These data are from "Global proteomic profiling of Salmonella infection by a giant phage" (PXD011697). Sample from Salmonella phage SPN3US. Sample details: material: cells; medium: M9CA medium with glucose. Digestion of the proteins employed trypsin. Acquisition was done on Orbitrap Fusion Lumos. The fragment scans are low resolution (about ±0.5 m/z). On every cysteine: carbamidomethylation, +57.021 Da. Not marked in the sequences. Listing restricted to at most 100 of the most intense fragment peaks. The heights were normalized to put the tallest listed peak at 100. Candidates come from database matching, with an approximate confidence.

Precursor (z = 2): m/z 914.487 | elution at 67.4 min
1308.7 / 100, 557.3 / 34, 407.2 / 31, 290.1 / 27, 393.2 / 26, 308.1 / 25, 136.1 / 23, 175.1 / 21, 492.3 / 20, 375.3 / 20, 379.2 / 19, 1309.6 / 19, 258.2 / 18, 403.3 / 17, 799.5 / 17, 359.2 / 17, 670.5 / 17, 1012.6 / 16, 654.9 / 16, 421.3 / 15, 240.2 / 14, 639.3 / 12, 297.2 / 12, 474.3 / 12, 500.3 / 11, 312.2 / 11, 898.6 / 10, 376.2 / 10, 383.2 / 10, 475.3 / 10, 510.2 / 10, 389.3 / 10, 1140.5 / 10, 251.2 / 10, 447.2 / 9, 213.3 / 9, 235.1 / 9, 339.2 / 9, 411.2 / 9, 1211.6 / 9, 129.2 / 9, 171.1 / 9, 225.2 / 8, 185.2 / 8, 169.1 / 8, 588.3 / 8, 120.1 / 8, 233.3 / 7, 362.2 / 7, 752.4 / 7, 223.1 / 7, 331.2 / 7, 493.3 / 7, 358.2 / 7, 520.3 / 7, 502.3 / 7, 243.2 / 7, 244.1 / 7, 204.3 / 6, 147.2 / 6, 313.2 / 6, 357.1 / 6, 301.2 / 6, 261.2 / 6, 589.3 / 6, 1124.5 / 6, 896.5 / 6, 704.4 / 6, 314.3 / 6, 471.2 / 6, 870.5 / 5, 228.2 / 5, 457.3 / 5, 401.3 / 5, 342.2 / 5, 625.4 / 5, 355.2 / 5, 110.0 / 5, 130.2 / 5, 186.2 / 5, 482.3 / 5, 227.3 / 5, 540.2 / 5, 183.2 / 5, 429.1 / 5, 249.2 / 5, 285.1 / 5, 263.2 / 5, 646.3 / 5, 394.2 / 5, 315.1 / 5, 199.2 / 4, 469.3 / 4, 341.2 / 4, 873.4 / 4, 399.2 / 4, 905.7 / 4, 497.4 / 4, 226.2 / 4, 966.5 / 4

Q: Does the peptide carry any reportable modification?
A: No, none to report.

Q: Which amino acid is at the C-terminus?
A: It is arginine (R).

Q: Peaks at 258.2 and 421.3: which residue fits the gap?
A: The gap equals 163.1 and corresponds to tyrosine (Y), which has a residue mass of 163.1.

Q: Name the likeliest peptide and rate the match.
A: IGSYVPAQNVEIGPIDR (secure)

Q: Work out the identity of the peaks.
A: 175.1 (y1); 290.1 (y2); 500.3 (y4); 557.3 (y5); 799.5 (y7); 898.6 (y8); 1012.6 (y9); 1211.6 (y11); 1308.7 (y12); 654.9 (y12²⁺); 704.4 (y13²⁺); 171.1 (b2); 258.2 (b3); 421.3 (b4); 520.3 (b5); 482.3 (y4-H2O); 240.2 (b3-H2O); 502.3 (b5-H2O); 393.2 (a4); 492.3 (a5); 403.3 (y3 or b4-H2O); 670.5 (y6 or b7-H2O); 1140.5 (y10 or b11-H2O); 136.1 (Imm-Y); 1309.6 (y12 iso1)

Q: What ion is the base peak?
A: m/z 1308.7 is assigned as y12, that is, the last 12 residues (PAQNVEIGPIDR), charge 1+.